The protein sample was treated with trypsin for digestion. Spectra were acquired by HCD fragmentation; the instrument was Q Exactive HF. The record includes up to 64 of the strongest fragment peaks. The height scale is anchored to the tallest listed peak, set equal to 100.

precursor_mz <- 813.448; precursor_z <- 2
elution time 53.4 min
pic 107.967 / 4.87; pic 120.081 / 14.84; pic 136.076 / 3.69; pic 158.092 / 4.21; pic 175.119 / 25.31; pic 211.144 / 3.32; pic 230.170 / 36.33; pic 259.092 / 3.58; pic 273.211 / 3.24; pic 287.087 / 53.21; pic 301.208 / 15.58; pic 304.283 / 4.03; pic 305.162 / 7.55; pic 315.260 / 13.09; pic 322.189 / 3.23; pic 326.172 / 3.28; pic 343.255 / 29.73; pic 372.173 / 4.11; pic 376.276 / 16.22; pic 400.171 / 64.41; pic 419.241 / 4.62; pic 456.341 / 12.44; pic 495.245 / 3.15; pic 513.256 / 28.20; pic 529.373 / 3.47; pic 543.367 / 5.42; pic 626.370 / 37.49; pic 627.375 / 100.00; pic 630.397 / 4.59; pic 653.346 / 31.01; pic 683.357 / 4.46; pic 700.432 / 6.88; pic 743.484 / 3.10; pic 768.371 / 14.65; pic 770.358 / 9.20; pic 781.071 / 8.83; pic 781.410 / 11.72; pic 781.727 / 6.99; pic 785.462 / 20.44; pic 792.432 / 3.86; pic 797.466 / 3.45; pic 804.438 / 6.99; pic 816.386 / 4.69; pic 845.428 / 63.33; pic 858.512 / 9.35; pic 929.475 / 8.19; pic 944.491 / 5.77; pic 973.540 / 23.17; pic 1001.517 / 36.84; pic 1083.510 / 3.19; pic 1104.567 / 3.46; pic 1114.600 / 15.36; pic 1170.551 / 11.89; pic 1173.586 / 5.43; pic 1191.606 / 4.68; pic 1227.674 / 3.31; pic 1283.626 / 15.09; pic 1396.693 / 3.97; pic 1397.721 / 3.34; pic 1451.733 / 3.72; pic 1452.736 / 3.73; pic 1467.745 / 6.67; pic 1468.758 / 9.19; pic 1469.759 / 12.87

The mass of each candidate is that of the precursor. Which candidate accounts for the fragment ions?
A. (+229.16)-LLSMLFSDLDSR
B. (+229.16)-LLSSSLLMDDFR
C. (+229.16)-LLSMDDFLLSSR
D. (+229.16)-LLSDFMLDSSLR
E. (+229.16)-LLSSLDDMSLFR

(+229.16)-LLSSLDDMSLFR (E). Matching the b and y ions to the spectrum gives 7 for A, 9 for B, 7 for C, 7 for D and 16 for E.

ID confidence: 0.99
Ion assignments:
mz,ion
175.119,y1
322.189,y2
653.346,y5
768.371,y6
1083.510,y9
1170.551,y10
1283.626,y11
343.255,b1
456.341,b2
543.367,b3
630.397,b4
743.484,b5
858.512,b6
973.540,b7
1104.567,b8
1191.606,b9
158.092,y1-NH3
305.162,y2-NH3
1173.586,b9-H2O
315.260,a1
804.438,precursor-H2O^2+
120.081,imm. F
230.170,intact tag